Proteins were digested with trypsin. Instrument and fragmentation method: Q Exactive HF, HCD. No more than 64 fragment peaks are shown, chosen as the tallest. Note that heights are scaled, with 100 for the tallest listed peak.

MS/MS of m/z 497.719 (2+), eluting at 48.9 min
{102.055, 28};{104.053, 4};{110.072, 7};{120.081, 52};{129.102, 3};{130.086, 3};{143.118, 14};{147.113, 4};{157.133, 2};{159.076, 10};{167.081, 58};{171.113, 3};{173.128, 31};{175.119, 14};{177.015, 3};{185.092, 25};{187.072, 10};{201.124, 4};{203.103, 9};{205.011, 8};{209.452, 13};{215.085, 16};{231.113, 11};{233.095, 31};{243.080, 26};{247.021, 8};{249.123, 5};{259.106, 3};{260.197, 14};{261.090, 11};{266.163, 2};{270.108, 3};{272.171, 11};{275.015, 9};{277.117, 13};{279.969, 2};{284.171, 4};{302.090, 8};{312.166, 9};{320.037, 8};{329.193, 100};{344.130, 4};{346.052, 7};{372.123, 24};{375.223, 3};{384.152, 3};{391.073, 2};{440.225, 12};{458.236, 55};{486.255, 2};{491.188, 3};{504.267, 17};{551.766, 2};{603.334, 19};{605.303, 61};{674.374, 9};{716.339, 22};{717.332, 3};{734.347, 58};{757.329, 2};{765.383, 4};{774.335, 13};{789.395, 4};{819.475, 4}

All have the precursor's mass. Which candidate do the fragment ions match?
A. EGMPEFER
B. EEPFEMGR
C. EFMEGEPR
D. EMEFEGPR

D
The b and y ions that match come to 2 for A, 1 for B, 4 for C and 7 for D.

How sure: firm, 99%
Peak assignments:
  175.119 y1
  272.171 y2
  329.193 y3
  458.236 y4
  605.303 y5
  734.347 y6
  261.090 b2
  312.166 y3-NH3
  440.225 y4-H2O
  716.339 y6-H2O
  243.080 b2-H2O
  372.123 b3-H2O
  102.055 a1
  233.095 a2
  159.076 int EG-CO
  187.072 int EG
  249.123 int EF-CO
  259.106 int EF-H2O
  277.117 int EF
  104.053 immonium M
  120.081 immonium F